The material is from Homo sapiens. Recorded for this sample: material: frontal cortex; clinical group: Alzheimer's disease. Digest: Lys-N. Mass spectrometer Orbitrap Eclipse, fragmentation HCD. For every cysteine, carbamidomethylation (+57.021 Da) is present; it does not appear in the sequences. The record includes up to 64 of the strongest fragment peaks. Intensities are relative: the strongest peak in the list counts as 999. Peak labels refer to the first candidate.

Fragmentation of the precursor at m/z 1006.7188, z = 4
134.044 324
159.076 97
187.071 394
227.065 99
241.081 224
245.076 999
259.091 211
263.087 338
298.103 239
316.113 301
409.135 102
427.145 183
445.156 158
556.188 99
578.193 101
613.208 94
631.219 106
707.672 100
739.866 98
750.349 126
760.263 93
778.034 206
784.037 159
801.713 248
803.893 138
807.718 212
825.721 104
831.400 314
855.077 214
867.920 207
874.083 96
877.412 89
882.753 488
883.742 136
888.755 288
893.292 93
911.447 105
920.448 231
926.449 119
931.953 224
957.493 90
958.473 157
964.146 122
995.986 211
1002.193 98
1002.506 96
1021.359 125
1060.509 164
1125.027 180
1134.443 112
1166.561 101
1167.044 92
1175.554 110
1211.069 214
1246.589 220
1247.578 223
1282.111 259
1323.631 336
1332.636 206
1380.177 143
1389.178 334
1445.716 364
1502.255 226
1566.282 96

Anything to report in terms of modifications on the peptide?
Modifications to report: none.

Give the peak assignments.
m/z 134.044: y1
m/z 263.087: y2
m/z 578.193: y5
m/z 893.292: y8
m/z 1021.359: y9
m/z 1134.443: y10
m/z 957.493: b8
m/z 739.866: b12^2
m/z 803.893: b13^2
m/z 867.920: b14^2
m/z 931.953: b15^2
m/z 995.986: b16^2
m/z 1060.509: b17^2
m/z 1125.027: b18^2
m/z 750.349: b18^3
m/z 1175.554: b19^2
m/z 784.037: b19^3
m/z 1211.069: b20^2
m/z 807.718: b20^3
m/z 1246.589: b21^2
m/z 831.400: b21^3
m/z 1282.111: b22^2
m/z 855.077: b22^3
m/z 1332.636: b23^2
m/z 888.755: b23^3
m/z 1389.178: b24^2
m/z 926.449: b24^3
m/z 1445.716: b25^2
m/z 964.146: b25^3
m/z 1502.255: b26^2
m/z 1566.282: b27^2
m/z 245.076: y2-H2O
m/z 1167.044: b19-NH3^2
m/z 1323.631: b23-H2O^2
m/z 1380.177: b24-H2O^2
m/z 159.076: int. GE-CO
m/z 187.071: int. GE
m/z 241.081: int. EE-H2O
m/z 259.091: int. EE
m/z 298.103: int. GEE-H2O
m/z 316.113: int. GEE
m/z 445.156: int. GEEE

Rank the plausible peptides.
#1 KRAACEQLHQQQQQQQEETAAATLLLQGEEEGEED | 99%